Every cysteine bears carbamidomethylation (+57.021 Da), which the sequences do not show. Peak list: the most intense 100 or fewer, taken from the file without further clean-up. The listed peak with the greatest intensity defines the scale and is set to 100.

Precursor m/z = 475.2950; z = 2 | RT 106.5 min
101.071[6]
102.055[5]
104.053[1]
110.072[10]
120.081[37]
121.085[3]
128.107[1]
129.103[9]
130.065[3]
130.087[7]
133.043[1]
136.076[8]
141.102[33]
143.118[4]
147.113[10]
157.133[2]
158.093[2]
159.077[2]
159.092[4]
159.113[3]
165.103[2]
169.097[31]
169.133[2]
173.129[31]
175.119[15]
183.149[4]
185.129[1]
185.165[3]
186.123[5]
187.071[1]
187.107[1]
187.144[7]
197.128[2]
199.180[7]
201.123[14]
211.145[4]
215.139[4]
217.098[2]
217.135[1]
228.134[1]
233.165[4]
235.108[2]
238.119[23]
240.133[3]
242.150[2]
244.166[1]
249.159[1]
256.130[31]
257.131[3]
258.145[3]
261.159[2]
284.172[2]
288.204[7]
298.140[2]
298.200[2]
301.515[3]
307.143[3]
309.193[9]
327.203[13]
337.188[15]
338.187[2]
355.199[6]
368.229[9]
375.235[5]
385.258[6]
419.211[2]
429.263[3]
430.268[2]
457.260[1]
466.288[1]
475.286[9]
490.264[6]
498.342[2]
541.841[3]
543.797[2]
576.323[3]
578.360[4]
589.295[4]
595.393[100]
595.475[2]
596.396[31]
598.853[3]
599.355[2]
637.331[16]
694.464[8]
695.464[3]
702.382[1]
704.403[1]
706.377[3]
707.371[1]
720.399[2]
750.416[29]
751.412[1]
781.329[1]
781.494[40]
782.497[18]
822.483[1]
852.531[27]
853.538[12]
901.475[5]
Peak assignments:
- y_1 +R, 175.119
- y_2 +I, 288.204
- y_3 +P, 385.258
- y_4 +L, 498.342
- y_5 +P, 595.393
- y_5++, 298.200
- y_6 +V, 694.464
- y_7 +S, 781.494
- y_8 +A, 852.531
- b_2 +PA, 169.097
- b_3 +S, 256.130
- b_4 +V, 355.199
- y_1-NH3, 158.093
- y_3-NH3, 368.229
- b_3-H2O, 238.119
- b_4-H2O, 337.188
- a_2, 141.102
- a_3, 228.134
- a_4, 327.203
- parent-H2O++, 466.288
- AS internal, 159.077
- SV-CO internal, 159.113
- VP-CO internal, 169.133
- PL-CO internal, 183.149
- SV internal, 187.107
- VP internal, 197.128
- PL internal, 211.145
- ASV-H2O internal, 240.133
- ASV internal, 258.145
- b_3 isotope, 257.131
- y_5 isotope, 596.396
- y_6 isotope, 695.464
- y_7 isotope, 782.497
- y_8 isotope, 853.538
Shortlist:
- PASVPLPIR: 98%
Formula: C44H76N12O11; Monoisotopic mass: 948.5757 Da; Bond coverage: 8 of 8; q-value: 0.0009; Order not fixed by the main ion series: none

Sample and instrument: Recorded for this sample: organism: Gallus gallus; fraction: high-pH fraction 7. The protease here was trypsin. Mass spectrometer: Q Exactive. Fragmentation method: HCD.